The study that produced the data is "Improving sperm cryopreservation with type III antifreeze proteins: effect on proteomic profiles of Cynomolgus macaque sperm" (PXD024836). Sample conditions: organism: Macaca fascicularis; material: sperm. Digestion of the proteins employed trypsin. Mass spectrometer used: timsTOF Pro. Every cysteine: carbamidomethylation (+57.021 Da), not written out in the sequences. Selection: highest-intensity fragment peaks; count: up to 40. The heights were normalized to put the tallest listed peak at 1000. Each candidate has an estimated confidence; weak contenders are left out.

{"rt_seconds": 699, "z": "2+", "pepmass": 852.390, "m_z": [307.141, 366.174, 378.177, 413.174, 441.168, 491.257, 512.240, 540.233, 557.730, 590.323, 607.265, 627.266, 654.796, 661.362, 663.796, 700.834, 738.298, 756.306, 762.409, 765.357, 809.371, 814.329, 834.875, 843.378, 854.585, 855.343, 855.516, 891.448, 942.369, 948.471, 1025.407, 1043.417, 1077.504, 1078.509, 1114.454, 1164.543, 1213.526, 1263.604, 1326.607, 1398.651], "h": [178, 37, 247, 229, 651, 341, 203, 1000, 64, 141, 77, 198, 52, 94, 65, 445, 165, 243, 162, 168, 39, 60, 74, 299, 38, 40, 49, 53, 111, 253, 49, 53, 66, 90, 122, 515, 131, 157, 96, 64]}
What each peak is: 307.141 (y2 +CK) | 378.177 (y3 +A) | 491.257 (y4 +L) | 590.323 (y5 +V) | 661.362 (y6 +A) | 762.409 (y7 +T) | 891.448 (y8 +E) | 948.471 (y9 +G) | 1077.504 (y10 +E) | 1164.543 (y11 +S) | 1263.604 (y12 +V) | 700.834 (y13++ +H) | 765.357 (y14++ +E) | 441.168 (b4) | 540.233 (b5 +V) | 627.266 (b6 +S) | 756.306 (b7 +E) | 942.369 (b9 +GE) | 1043.417 (b10 +T) | 1114.454 (b11 +A) | 557.730 (b11++) | 1213.526 (b12 +V) | 607.265 (b12++) | 1326.607 (b13 +L) | 663.796 (b13++) | 738.298 (b7-H2O) | 1025.407 (b10-H2O) | 654.796 (b13-H2O++) | 413.174 (a4) | 512.240 (a5) | 843.378 (precursor-H2O++) | 366.174 (internal-EHV)
Suggested sequence: SSEHVSEGETAVLACK
Est. probability: 99%
PTMs: only the fixed ones | Monoisotopic mass: 1702.7832 Da | Matched intensity: 94% | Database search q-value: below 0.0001 | Residues whose order the peaks leave open: C15-K16